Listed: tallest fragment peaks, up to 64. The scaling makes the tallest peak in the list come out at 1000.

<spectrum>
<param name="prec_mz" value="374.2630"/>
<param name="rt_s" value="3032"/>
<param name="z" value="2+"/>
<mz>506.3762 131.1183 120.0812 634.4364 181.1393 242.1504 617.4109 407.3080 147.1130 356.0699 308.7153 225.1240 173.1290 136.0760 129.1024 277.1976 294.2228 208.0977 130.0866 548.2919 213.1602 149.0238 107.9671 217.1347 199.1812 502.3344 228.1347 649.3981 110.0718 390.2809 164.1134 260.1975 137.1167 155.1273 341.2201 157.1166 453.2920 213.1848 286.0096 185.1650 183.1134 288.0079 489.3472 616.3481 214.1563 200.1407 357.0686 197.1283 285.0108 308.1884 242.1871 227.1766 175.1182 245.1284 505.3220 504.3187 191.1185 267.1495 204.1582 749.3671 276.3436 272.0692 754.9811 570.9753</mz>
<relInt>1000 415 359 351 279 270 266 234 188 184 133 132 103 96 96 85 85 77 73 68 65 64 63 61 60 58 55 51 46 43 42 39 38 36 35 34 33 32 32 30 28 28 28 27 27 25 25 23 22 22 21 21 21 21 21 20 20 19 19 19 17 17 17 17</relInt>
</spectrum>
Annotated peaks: [(181.1393, "y1"), (294.2228, "y2"), (407.3080, "y3"), (506.3762, "y4"), (634.4364, "y6"), (242.1504, "b3"), (341.2201, "b4"), (164.1134, "y1-NH3"), (277.1976, "y2-NH3"), (390.2809, "y3-NH3"), (489.3472, "y4-NH3"), (617.4109, "y6-NH3"), (214.1563, "a3"), (185.1650, "VI-CO internal"), (199.1812, "IL-CO internal"), (213.1602, "VI internal"), (227.1766, "IL internal"), (228.1347, "GAV internal")]
Match: LGAVILR[Label:13C(6)]
Reliability: very high
PTMs: a heavy SILAC label on R7; Molecular formula: C28[13C]6H64N10O8; Monoisotopic mass: 746.5110 Da; Cleavages seen: 5 of 6; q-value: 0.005; From protein: Polycystin-1 (PKD1, P98161); Location: 4101-4107; Measured neutral mass: 746.511 Da; Residues the ladder does not order: G2-A3

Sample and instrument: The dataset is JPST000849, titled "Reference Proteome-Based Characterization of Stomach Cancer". The sample material stems from Homo sapiens. Experimental condition: strain: SNU-1; material: cells; health: stomach cancer; fraction: fraction 7. The enzyme used for digestion was trypsin. Fragment spectra were generated by HCD and measured on Q Exactive.